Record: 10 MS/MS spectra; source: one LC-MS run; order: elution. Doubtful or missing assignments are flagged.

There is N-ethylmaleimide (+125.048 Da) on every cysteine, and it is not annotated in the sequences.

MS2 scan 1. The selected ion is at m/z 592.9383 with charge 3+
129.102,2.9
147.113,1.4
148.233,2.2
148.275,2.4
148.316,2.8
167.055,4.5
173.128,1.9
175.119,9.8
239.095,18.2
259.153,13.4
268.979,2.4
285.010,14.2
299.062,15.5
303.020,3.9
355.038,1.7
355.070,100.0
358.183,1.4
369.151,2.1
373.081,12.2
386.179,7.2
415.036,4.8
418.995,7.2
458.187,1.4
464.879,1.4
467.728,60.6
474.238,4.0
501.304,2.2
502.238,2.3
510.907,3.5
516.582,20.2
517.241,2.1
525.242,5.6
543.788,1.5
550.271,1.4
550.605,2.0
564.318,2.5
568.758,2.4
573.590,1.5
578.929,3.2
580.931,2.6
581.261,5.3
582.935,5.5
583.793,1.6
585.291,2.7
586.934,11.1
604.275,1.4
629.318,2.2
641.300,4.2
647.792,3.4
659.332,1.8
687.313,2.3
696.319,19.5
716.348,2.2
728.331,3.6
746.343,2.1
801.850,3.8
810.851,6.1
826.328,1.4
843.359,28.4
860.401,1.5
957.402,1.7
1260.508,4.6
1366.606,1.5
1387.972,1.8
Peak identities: 175.119 y1+ +R, 259.153 y3++ +WR, 467.728 y8++, 525.242 y9++ +N[Deamidated], 568.758 y10++ +S, 604.275 y11++ +A, 647.792 y12++ +S, 696.319 y13++ +P, 516.582 y14+++ +R, 860.401 y16++ +GD, 386.179 b4+, 641.300 b7+ +PSA, 728.331 b8+ +S, 843.359 b9+ +N[Deamidated], 957.402 b11+ +GG, 1260.508 b14+ +SSE, 801.850 b16++ +WR, 629.318 y4-NH3+, 716.348 y5-NH3+, 358.183 y5-H2O++, 687.313 y13-H2O++, 369.151 b4-NH3+, 826.328 b9-NH3+, 586.934 p-H2O+++, 458.187 int PSASN[Deamidated]
Leading candidate: GGDRPSASN[Deamidated]GGSSEWRR 99%
Protein: Eukaryotic translation initiation factor 3 subunit A (eIF3a, Q9VN25) | Stretches of unproven order: G2-D3, S12-E14, W15-R16

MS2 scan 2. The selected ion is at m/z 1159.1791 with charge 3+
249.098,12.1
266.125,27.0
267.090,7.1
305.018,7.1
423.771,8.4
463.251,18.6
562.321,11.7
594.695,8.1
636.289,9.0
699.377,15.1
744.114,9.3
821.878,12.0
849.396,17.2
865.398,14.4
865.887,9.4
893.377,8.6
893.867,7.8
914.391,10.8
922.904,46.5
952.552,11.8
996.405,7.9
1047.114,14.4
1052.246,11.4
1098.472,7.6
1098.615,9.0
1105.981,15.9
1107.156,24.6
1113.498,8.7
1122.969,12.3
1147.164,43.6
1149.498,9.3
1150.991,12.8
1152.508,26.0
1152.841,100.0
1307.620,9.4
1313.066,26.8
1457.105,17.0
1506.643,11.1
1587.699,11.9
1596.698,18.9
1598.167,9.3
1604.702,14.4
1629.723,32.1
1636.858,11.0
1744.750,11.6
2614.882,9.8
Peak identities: 463.251 y4+, 562.321 y5+ +V, 699.377 y6+ +H, 1629.723 y14+, 1744.750 y15+ +N[Deamidated], 1105.981 y21++, 1149.498 y22++ +S, 1313.066 y26++, 1604.702 y31++, 266.125 b2+ +HQ, 636.289 b5+ +QQN, 849.396 b7+ +NV, 821.878 b17++, 865.398 b18++ +S, 922.904 b19++ +N[Deamidated], 1122.969 b23++, 249.098 b2-NH3+, 914.391 b19-NH3++, 1152.508 p-H2O+++, 1152.841 p-NH3+++
Leading candidate: HQQQNNVGGNVSGGAGHSN[Deamidated]GNNDENTWHVQTSK with an M+2 precursor 90%
Protein: Eukaryotic translation initiation factor 4G1, isoform B (eIF4G1, A8DZ29) | Stretches of unproven order: H1-Q2, Q3-N5, N6-V7, G8-V11, G13-H17, G20-D23, E24-W27, Q30-K33

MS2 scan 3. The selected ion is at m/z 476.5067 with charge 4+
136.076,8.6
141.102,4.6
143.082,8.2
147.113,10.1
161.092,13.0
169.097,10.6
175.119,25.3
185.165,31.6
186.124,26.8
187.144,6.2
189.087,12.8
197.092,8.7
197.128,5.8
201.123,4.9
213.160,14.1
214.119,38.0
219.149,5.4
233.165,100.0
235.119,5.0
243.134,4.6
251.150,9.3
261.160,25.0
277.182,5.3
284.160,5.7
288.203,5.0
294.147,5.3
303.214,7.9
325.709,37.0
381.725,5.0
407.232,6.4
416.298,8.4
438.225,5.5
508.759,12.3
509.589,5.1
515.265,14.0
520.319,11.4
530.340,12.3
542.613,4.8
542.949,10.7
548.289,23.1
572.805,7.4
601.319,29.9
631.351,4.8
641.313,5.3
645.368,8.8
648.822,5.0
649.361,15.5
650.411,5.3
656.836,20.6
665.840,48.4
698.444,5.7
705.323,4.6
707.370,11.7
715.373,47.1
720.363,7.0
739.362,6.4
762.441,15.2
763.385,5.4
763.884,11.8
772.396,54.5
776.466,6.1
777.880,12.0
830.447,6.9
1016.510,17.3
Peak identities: 175.119 y1+ +R, 303.214 y2+ +K, 416.298 y3+ +I, 530.340 y4+ +N, 645.368 y5+ +N[Deamidated], 830.447 y7+ +NA, 1016.510 y9+ +GE, 508.759 y9++, 572.805 y10++ +K, 601.319 y11++ +G, 665.840 y12++ +E, 715.373 y13++ +V, 772.396 y14++ +N, 515.265 y14+++, 548.289 y15+++ +V, 261.160 b2+ +FI, 656.836 y12-H2O++, 763.385 y14-H2O++, 763.884 y14-NH3++, 233.165 a2+, 185.165 int IV-CO, 186.124 int GK, 213.160 int IV, 214.119 int VN
Leading candidate: FIVNVEGKGENAN[Deamidated]NIKR 90%
Protein: Leucine-rich PPR motif-containing protein, mitochondrial (bsf, Q9VJ86) | Stretches of unproven order: F1-I2, G9-E10, N11-A12

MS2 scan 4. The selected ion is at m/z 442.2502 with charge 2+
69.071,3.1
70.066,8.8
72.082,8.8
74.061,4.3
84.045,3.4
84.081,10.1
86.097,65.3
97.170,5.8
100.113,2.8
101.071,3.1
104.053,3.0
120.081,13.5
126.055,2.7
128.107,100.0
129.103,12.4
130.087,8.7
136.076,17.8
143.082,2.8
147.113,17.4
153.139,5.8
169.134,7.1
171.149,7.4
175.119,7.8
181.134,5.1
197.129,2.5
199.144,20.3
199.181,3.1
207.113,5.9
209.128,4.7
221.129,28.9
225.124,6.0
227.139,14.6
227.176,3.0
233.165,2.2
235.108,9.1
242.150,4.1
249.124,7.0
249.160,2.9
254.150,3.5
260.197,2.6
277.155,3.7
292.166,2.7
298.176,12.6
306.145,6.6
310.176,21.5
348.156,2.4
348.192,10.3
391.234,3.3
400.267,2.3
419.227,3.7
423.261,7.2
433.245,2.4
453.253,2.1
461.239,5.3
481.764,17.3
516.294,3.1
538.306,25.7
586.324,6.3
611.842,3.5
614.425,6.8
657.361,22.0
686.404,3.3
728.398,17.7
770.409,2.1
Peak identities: 147.113 y1+ +K, 310.176 y2+ +Y, 423.261 y3+ +L, 586.324 y4+ +Y, 657.361 y5+ +A, 728.398 y6+ +A, 227.139 b2+ +[Acetyl]-IA, 298.176 b3+ +A, 461.239 b4+ +Y, 129.103 y1-H2O+, 130.087 y1-NH3+, 292.166 y2-H2O+, 209.128 b2-H2O+, 128.107 a1+, 199.144 a2+, 433.245 p-H2O++, 143.082 int AA, 207.113 int AY-CO, 235.108 int AY, 249.160 int YL-CO, 277.155 int YL, 306.145 int AAY, 348.192 int AYL, 419.227 int AAYL, 84.081 imm. K-NH3, 86.097 imm. L/I, 136.076 imm. Y
Leading candidate: [Acetyl]-IAAYLYK 85%
Protein: Clathrin heavy chain (Chc, P29742) | Stretches of unproven order: none

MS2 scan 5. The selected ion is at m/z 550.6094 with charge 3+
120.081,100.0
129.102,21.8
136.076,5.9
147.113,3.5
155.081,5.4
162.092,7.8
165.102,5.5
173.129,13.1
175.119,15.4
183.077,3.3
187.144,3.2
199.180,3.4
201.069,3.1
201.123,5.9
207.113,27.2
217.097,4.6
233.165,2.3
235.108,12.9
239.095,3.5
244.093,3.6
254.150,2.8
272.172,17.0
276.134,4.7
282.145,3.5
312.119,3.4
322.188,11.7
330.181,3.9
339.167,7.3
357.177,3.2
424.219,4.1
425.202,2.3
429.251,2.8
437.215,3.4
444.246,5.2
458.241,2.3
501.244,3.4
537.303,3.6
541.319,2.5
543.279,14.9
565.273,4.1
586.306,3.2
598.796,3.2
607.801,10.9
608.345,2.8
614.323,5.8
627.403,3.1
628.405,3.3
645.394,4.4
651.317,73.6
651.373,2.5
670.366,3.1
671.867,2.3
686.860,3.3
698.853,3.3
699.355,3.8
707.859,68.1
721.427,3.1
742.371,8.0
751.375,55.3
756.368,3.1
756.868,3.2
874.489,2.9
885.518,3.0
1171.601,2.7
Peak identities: 175.119 y1+ +R, 429.251 y7++, 543.279 y8++ +C, 607.801 y9++ +E, 651.317 y10++ +S, 707.859 y11++ +L, 751.375 y12++ +S, 235.108 b2+ +FS, 541.319 y4-NH3+, 670.366 y5-NH3+, 598.796 y9-H2O++, 698.853 y11-H2O++, 742.371 y12-H2O++, 217.097 b2-H2O+, 330.181 b3-H2O+, 207.113 a2+, 173.129 int SL-CO, 201.123 int SL, 244.093 int EN, 339.167 int IEN-H2O, 357.177 int IEN, 120.081 imm. F, 699.355 y11-H2O++ isotope
Leading candidate: FSLSECGIENLRR with an M+1 precursor 99%
Protein: Restin homolog (CLIP-190, Q9VJE5) | Stretches of unproven order: G7-R12

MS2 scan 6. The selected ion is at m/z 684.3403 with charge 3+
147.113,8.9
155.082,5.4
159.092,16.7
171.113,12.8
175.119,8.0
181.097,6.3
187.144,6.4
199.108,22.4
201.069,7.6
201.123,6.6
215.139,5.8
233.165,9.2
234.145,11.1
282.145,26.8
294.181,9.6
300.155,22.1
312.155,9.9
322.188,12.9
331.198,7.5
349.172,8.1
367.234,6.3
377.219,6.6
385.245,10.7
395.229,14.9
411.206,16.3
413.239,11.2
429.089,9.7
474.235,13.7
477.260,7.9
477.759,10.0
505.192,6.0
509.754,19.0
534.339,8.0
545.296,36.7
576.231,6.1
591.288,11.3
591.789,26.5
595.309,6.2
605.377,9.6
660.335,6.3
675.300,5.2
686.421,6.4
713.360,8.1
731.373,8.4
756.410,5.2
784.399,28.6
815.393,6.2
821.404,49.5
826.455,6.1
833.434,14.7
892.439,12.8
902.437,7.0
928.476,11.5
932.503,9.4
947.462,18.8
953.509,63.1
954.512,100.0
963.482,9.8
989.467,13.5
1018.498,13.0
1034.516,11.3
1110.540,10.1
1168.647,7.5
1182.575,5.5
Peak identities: 147.113 y1+ +K, 234.145 y2+ +S, 349.172 y3+ +D, 545.296 y5+ +PV, 731.373 y6+ +W, 902.437 y8+ +GN, 989.467 y9+ +S, 322.188 b3+ +IAH, 534.339 b5+ +IV, 605.377 b6+ +A, 833.434 b7+ +C, 932.503 b8+ +V, 713.360 y6-H2O+, 312.155 int PVD, 159.092 imm. W
Leading candidate: IAHIVACVESGNWPVDSK with an M+1 precursor 99%
Protein: Kismet, isoform C (kis, B7Z002) | Stretches of unproven order: I1-H3, I4-V5, G11-N12, P14-V15

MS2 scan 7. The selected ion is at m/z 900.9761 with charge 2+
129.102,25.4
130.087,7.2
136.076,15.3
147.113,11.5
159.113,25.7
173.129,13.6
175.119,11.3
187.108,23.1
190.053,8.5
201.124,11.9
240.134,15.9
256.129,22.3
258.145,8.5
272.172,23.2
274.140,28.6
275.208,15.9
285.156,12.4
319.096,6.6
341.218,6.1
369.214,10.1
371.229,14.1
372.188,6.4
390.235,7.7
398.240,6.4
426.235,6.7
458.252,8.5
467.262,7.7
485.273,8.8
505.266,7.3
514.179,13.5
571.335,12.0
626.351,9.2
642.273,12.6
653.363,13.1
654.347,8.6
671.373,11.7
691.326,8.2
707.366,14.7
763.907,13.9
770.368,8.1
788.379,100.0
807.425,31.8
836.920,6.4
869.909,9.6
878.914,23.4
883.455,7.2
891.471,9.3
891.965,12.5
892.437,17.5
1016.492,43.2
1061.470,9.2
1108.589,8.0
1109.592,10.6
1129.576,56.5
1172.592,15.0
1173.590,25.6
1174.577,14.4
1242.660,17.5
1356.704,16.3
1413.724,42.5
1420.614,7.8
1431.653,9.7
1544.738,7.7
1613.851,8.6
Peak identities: 147.113 y1+ +K, 275.208 y2+ +K, 390.235 y3+ +D, 505.266 y4+ +D, 691.326 y6+ +GE, 788.379 y7+ +P, 1016.492 y9+ +DL, 1129.576 y10+ +L, 1242.660 y11+ +L, 1356.704 y12+ +N, 1413.724 y13+ +G, 707.366 y13++, 763.907 y14++ +I, 1613.851 y15+ +S, 807.425 y15++, 187.108 b2+ +SV, 274.140 b3+ +S, 671.373 b7+, 129.102 y1-H2O+, 130.087 y1-NH3+, 770.368 y7-H2O+, 883.455 y8-H2O+, 256.129 b3-H2O+, 369.214 b4-H2O+, 426.235 b5-H2O+, 653.363 b7-H2O+, 654.347 b7-NH3+, 159.113 a2+, 891.471 p-H2O++, 891.965 p-NH3++, 173.129 int SI-CO, 201.124 int SI, 240.134 int SIG-H2O, 258.145 int SIG, 285.156 int IGN, 341.218 int NLL, 372.188 int SIGN, 398.240 int IGNL, 514.179 int PGEDD, 642.273 int PGEDDK
Leading candidate: SVSIGNLLDLPGEDDKK with an M+1 precursor 99%
Stretches of unproven order: S1-V2, D9-L10, G12-E13

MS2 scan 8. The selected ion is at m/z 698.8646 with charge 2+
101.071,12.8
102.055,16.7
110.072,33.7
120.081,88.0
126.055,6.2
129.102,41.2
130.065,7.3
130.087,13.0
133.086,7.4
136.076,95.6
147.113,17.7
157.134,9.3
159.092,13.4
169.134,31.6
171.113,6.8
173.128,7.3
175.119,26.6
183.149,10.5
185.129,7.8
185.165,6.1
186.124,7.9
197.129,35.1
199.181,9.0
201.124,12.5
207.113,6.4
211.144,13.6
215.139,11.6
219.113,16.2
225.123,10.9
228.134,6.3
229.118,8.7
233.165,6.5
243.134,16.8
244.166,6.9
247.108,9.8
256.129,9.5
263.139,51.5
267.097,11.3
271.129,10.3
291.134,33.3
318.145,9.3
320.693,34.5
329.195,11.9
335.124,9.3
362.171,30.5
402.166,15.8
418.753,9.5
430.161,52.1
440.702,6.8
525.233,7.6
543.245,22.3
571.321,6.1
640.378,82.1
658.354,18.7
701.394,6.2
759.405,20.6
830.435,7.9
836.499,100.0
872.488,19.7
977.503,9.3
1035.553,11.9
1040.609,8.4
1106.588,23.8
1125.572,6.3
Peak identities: 147.113 y1+ +K, 658.354 y5+, 759.405 y6+ +T, 872.488 y7+ +L, 1035.553 y8+ +Y, 1106.588 y9+ +A, 291.134 b2+ +[Delta:H(2)C(2)]-TY, 362.171 b3+ +A, 525.233 b4+ +Y, 129.102 y1-H2O+, 130.087 y1-NH3+, 263.139 a2+, 136.076 imm. Y, 159.092 imm. W
Leading candidate: [Delta:H(2)C(2)]-TYAYLTPDLWK 75%

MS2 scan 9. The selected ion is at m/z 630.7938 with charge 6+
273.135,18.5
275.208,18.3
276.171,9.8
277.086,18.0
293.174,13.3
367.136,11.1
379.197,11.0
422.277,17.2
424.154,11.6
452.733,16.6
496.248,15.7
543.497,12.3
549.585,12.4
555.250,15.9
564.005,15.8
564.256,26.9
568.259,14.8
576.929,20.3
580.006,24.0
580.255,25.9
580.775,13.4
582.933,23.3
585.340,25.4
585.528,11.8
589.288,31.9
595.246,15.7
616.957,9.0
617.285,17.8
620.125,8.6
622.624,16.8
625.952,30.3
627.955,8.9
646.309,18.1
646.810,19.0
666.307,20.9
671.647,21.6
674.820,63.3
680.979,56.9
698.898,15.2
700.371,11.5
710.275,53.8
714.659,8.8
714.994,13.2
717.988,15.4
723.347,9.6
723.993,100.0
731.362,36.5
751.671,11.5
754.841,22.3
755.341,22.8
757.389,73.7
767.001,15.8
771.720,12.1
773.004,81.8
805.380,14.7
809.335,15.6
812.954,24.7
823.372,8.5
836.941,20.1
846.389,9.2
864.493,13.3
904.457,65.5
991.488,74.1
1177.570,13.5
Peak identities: 275.208 y2+ +KK, 422.277 y3+ +F, 585.340 y4+ +Y, 293.174 y4++, 700.371 y5+ +D, 757.389 y6+ +G, 379.197 y6++, 904.457 y7+ +F, 452.733 y7++, 991.488 y8+ +S, 496.248 y8++, 1177.570 y9+ +W, 589.288 y9++, 646.309 y10++ +N, 674.820 y11++ +G, 731.362 y12++ +L, 367.136 b3+ +HND, 595.246 b5+ +LD, 710.275 b6+ +D, 809.335 b7+ +V, 555.250 b10++ +GKD, 754.841 b13++ +VYH, 823.372 b14++ +H, 582.933 b15+++ +T, 680.979 b17+++ +FF, 723.993 b18+++ +E, 773.004 b19+++ +M[Oxidation], 580.775 y9-NH3++, 666.307 y11-NH3++, 276.171 int FK, 277.086 int EM[Oxidation], 424.154 int FEM[Oxidation], 646.810 y10++ isotope, 755.341 b13++ isotope
Leading candidate: HNDLDDVGKDVYHHTFFEM[Oxidation]LGNWSFGDYFKK with an M+2 precursor 98%
Stretches of unproven order: H1-D3, L4-D5, G8-D10, V11-H13

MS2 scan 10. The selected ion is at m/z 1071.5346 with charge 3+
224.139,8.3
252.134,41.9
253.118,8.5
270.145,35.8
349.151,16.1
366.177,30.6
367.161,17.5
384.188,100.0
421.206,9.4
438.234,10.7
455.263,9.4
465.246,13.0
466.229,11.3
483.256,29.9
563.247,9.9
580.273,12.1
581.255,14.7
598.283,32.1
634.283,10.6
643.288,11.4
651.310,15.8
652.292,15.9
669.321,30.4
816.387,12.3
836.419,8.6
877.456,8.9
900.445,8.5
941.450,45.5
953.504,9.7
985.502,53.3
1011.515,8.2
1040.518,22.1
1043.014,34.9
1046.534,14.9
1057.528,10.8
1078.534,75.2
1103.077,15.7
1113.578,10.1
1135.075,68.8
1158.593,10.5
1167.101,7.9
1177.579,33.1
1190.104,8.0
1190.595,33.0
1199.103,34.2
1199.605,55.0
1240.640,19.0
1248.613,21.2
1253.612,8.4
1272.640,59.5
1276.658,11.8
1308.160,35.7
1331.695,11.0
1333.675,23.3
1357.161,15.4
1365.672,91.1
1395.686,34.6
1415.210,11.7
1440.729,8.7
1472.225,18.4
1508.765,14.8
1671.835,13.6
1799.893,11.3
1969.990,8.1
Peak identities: -
Leading candidate: unknown

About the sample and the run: Organism(s): Drosophila melanogaster. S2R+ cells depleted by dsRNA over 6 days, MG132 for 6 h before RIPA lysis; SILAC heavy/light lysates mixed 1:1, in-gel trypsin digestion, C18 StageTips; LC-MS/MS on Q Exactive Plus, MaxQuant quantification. The sample: strain: S2R+; material: cells; genotype: control knockdown (lacZ dsRNA). Protein cleavage by trypsin. Recorded with HCD fragmentation (instrument: Q Exactive Plus).